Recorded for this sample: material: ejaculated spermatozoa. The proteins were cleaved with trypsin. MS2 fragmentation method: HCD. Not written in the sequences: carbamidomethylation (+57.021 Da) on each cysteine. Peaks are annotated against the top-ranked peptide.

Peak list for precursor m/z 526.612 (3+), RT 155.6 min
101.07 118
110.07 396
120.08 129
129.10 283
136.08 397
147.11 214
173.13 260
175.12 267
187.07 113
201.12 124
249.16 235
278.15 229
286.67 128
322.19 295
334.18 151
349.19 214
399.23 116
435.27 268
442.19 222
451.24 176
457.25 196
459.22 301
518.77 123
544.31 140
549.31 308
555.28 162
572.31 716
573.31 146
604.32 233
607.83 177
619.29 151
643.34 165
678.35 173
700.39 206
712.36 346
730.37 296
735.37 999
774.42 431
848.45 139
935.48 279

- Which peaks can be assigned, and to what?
  129.10 -> y1-H2O, 147.11 -> y1, 173.13 -> SL-CO internal, 187.07 -> GE internal, 201.12 -> SL internal, 278.15 -> y2, 349.19 -> y3, 442.19 -> b4-NH3, 459.22 -> b4, 549.31 -> y5, 555.28 -> b5-NH3, 643.34 -> b6, 678.35 -> y6, 712.36 -> b7-H2O, 730.37 -> b7, 735.37 -> y7, 848.45 -> y8, 935.48 -> y9

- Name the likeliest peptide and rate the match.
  {"KSENIASLGESLAMK": 0.99}

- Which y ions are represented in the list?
  y1, y2, y3, y5, y6, y7, y8 and y9.

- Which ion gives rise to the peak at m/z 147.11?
  m/z 147.11 is assigned as y1, that is, the last residue (K), charge 1+.